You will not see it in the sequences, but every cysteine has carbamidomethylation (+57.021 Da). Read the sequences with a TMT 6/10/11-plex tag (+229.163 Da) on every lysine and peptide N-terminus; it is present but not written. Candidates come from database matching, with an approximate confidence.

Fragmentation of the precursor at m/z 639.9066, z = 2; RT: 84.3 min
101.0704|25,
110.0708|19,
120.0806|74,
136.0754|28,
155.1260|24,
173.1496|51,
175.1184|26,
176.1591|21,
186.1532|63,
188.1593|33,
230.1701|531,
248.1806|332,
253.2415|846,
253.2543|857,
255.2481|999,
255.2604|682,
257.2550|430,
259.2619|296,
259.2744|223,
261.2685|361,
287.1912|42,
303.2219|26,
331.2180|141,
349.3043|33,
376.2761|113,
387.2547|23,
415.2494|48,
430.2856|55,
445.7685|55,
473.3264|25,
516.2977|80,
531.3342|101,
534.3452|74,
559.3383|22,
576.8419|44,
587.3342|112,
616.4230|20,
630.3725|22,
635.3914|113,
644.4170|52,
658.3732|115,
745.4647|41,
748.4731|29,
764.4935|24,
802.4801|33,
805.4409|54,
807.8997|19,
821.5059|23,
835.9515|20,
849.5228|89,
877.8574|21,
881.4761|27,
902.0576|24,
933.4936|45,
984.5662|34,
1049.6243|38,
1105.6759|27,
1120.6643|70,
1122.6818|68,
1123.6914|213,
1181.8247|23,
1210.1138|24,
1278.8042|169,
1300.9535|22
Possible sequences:
- TVTITGTK [fairly confident]
Monoisotopic mass: 1277.7960 Da
Share of listed intensity explained: 19%
Bonds covered: 7 of 7
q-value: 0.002
Measured neutral mass: 1277.799 Da
Residues whose order the peaks leave open: none
Fragment ions:
ion	m/z
whole tag	230.1701
precursor+	1278.8042
b1+	331.2180
y1+	376.2761
y4+	635.3914
b3+	531.3342
y6+	849.5228
y3+	534.3452
b2+	430.2856
b4+	644.4170
b5+	745.4647
b6+	802.4801
y5+	748.4731
a1+	303.2219
a4+	616.4230

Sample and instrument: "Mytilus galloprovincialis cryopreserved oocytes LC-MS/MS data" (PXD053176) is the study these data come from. This sample is of Mytilus galloprovincialis origin. Recorded for this sample: material: oocytes; multiplexed conditions: seawater control, DMSO 1.5 M, ethylene glycol 1.5 M, each cryoprotectant with flash freezing or monitored slow freezing; fraction: 6. Digestion protease: trypsin. Measurements were performed with LTQ Orbitrap Elite as the instrument.